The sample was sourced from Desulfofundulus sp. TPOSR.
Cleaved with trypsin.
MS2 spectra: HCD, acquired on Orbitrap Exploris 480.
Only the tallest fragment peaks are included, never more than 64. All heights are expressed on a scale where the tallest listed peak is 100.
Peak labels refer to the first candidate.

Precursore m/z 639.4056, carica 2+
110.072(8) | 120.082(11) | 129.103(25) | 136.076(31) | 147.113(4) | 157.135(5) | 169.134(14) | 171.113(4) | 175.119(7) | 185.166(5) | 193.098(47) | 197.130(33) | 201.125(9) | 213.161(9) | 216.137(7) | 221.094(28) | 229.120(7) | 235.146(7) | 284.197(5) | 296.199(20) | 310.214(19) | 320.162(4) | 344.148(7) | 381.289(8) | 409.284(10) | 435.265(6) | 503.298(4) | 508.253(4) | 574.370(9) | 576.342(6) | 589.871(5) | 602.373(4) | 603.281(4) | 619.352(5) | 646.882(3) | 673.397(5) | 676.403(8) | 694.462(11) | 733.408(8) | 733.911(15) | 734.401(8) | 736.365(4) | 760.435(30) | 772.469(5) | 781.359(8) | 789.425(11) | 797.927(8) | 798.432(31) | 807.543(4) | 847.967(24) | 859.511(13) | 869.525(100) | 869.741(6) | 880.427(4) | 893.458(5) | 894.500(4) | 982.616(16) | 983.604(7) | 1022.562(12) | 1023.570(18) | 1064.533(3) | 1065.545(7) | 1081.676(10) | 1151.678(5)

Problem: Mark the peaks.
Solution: 175.119: y1 | 503.298: y4 | 602.373: y5 | 673.397: y6 | 772.469: y7 | 869.525: y8 | 435.265: y8²⁺ | 982.616: y9 | 1081.676: y10 | 589.871: y11²⁺ | 197.130: b2 | 296.199: b3 | 409.284: b4 | 169.134: a2 | 381.289: a4 | 284.197: internal-AVI | 310.214: internal-PVL

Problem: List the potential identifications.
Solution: VPVLPVAVINTR (confidence 90%); VPVLPVAVLNTR (confidence 5%)
Leucine and isoleucine cannot be told apart here.
Probably co-isolated: GYVEDLSKYVGETVRAK, 3+, precursor 638.68. Ions: 147.113: y1 | 221.094: b2 | 320.162: b3 | 574.370: y5 | 760.435: y7 | 1022.562: y9